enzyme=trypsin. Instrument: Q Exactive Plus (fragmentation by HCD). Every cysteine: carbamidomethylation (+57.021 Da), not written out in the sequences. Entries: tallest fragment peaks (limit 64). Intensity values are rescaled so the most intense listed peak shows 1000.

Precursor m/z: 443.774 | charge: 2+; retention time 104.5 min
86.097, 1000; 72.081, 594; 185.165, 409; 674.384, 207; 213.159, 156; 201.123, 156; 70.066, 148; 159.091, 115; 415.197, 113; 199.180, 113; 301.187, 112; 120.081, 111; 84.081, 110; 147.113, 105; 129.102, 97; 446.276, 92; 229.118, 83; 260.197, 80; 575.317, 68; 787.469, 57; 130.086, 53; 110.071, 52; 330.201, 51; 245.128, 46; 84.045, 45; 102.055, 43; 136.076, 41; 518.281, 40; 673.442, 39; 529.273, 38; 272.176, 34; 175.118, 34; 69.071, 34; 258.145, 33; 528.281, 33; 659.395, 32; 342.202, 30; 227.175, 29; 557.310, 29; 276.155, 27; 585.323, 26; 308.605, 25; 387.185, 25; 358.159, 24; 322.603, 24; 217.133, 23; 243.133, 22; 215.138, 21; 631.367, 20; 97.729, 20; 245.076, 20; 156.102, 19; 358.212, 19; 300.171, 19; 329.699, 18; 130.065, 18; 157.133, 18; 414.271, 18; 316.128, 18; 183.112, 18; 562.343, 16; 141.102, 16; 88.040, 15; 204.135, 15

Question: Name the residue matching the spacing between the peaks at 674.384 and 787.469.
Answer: A residue mass of 113.084, that of leucine or isoleucine (L/I), matches the observed gap of 113.085.

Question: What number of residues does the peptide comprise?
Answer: Its length is 7 residues.

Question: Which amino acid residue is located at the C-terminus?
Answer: K = lysine.

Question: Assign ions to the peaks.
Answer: immonium L/I = 86.10 | immonium V = 72.08 | a2 = 185.17 | y5 = 674.38 | b2 = 213.16 | VE-CO internal = 201.12 | immonium W = 159.09 | VEW internal = 415.20 | immonium K-NH3 = 84.08 | y1 = 147.11 | y1-H2O = 129.10 | y3 = 446.28 | VE internal = 229.12 | y2 = 260.20 | y4 = 575.32 | y6 = 787.47 | y1-NH3 = 130.09 | immonium E-H2O = 84.05 | immonium E = 102.06 | WL-CO internal = 272.18 | LVEW internal = 528.28 | LVE internal = 342.20 | y4-H2O = 557.31 | WL internal = 300.17 | EW internal = 316.13

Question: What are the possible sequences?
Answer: VLVEWLK (0.99)

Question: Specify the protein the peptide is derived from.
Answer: Protein farnesyltransferase/geranylgeranyltransferase type-1 subunit alpha (Fnta, Q61239), residues 174 to 180.

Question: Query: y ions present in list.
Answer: y1, y2, y3, y4, y5 and y6.

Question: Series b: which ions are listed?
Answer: b2.